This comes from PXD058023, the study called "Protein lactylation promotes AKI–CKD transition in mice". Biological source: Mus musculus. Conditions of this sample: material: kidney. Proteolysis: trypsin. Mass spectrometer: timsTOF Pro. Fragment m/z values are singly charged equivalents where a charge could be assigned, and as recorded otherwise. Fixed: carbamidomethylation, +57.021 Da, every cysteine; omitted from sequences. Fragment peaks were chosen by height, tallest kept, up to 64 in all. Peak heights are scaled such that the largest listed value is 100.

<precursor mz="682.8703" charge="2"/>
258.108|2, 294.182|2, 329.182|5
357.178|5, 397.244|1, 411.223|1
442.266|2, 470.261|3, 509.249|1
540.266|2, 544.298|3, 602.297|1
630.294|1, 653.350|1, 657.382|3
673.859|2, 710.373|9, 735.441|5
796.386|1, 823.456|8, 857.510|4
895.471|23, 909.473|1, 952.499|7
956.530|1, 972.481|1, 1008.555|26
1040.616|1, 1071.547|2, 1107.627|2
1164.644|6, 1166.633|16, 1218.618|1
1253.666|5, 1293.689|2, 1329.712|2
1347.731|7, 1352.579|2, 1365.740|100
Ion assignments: 294.182: y2 | 735.441: y5 | 895.471: y6 | 1008.555: y7 | 1107.627: y8 | 1164.644: y9 | 1293.689: y10 | 258.108: b3 | 357.178: b4 | 470.261: b5 | 630.294: b6 | 972.481: b8 | 1071.547: b9 | 1218.618: b10 | 329.182: a4 | 442.266: a5 | 602.297: a6 | 673.859: parent-H2O++
Sequence: AEGVICK(hib)QVFK 85% or another sequence or form 15%
Elemental formula: C61H101N15O18S; Calculated mass: 1363.7170 Da; Intensity explained: 34%; Protein's organism: Mus musculus; Observed mass: 1363.726 Da; Order taken from the database: K7-Q8